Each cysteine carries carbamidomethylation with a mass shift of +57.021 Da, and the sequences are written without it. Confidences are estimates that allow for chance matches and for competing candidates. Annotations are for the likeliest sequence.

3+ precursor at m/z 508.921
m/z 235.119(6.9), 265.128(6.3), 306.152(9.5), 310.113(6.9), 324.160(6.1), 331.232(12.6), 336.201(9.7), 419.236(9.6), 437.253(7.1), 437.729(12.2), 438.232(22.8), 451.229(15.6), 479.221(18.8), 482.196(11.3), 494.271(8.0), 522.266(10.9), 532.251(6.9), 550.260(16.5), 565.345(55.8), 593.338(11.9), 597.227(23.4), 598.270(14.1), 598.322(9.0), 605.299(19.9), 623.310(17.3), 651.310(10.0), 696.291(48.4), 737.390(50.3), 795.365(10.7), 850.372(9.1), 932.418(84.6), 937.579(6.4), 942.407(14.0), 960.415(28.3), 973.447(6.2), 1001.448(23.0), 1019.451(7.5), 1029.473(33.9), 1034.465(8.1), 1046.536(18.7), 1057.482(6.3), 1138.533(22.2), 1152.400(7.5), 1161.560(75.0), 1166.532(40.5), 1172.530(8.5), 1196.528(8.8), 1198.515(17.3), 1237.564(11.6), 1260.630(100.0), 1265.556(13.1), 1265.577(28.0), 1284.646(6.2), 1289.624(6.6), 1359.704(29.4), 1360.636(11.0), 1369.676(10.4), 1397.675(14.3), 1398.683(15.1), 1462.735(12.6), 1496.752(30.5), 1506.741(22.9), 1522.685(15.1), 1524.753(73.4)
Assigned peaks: y12 = 1260.630, a9 = 932.418, y11 = 1161.560, prec = 1524.753, y5 = 565.345, y7 = 737.390, a10 = 1029.473, y13 = 1359.704, b9 = 960.415, b4 = 479.221, y10 = 1046.536, a6 = 623.310, b5 = 550.260, a4 = 451.229, b9-H2O = 942.407, b12 = 1265.556, y3 = 331.232, y8^2+ = 437.729, a12 = 1237.564, b13-H2O = 1360.636, a5 = 522.266, b6 = 651.310, a3 = 336.201, internal PHAL = 419.236, b5-H2O = 532.251, internal HGD = 310.113, b2 = 265.128, b10 = 1057.482
Leading candidate: [Formyl]-HVVDATHGDPHALK (fairly high, 85%); else something unlisted (very low, 15%)
Modified residues: formylation on the N-terminus; Theoretical neutral mass: 1523.7481 Da; Backbone bonds with an ion: 11 of 13; Organism: Staphylococcus aureus

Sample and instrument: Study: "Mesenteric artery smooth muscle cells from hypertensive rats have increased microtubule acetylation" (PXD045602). The analysed material came from Rattus norvegicus. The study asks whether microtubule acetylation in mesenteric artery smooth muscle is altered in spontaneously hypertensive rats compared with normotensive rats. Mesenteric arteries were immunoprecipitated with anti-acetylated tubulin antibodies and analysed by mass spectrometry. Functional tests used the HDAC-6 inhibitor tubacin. The peptides come from proteins digested with trypsin. Analysis was carried out on timsTOF Pro. Fragment peaks have been charge-reduced to 1+ wherever their charge could be determined.